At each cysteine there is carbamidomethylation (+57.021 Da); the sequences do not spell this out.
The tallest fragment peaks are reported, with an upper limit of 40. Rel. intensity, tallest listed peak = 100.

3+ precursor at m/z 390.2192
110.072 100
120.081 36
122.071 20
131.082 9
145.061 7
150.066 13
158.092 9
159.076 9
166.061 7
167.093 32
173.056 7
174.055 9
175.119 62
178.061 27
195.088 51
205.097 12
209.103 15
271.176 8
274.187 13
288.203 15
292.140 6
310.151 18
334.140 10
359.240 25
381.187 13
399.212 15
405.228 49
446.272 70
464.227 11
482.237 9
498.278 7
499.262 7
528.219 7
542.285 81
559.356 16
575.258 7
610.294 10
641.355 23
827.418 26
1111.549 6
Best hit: TAHATQLSALR
Est. probability: 0.99
PTMs: none; Molecular formula: C49H85N17O16; Error: -0.2 ppm; Cleavages seen: 8 of 10; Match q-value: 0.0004; Residues the ladder does not order: T1-H3
Fragment assignments: imm. H at 110.072 | internal-SA-CO at 131.082 | y1-NH3 at 158.092 | internal-SA at 159.076 | y1 at 175.119 | internal-AH at 209.103 | y2-NH3 at 271.176 | y2 at 288.203 | b3-H2O at 292.140 | b3 at 310.151 | y3 at 359.240 | b4 at 381.187 | y4 at 446.272 | b5-H2O at 464.227 | b5 at 482.237 | y5 at 559.356 | b6 at 610.294

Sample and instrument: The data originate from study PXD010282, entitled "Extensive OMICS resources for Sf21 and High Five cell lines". Species in the dataset: Spodoptera frugiperda and Trichoplusia ni. Experimental condition: strain: Sf21; material: cells; extract: tryptic peptides, high pH reversed-phase prefractionated; method: MaxQuant Andromeda peak list, HCD FTMS. The enzyme used for digestion was trypsin. Where isotope peaks gave a fragment's charge, it was converted to its singly charged m/z.